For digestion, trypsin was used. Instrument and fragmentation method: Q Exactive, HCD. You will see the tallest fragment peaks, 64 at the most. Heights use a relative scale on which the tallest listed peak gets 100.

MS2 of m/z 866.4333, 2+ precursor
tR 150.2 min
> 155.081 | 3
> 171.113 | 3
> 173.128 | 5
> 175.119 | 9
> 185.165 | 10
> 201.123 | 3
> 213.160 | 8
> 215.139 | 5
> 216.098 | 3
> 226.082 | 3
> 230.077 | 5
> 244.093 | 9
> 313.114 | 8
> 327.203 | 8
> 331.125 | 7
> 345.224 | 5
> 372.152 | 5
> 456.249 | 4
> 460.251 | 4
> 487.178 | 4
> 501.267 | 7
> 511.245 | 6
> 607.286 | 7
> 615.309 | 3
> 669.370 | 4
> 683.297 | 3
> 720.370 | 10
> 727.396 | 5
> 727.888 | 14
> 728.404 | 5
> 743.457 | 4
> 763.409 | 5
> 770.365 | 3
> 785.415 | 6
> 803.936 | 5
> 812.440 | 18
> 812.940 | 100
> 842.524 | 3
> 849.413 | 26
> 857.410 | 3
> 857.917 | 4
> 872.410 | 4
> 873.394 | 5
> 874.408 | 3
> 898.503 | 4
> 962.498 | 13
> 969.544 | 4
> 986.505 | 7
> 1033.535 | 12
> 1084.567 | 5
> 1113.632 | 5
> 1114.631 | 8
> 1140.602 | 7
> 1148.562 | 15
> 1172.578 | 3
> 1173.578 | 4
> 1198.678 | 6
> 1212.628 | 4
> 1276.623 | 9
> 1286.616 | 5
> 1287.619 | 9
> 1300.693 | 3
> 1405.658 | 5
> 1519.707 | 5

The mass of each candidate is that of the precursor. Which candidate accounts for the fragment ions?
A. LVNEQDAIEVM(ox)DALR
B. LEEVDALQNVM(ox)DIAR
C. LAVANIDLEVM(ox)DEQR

Candidate A: LVNEQDAIEVM(ox)DALR.

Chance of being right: 0.99
Ion assignments:
849.413 y7
1148.562 y10
962.498 y8
1033.535 y9
185.165 a2
720.370 y6
1276.623 y11
175.119 y1
213.160 b2
327.203 b3
785.415 y7-CH4SO
1519.707 y13
1084.567 y10-CH4SO
372.152 internal NEQ
1405.658 y12
487.178 internal NEQD
857.917 p-NH3(2+)
1212.628 y11-CH4SO
456.249 b4
898.503 y8-CH4SO
969.544 y9-CH4SO
770.365 b7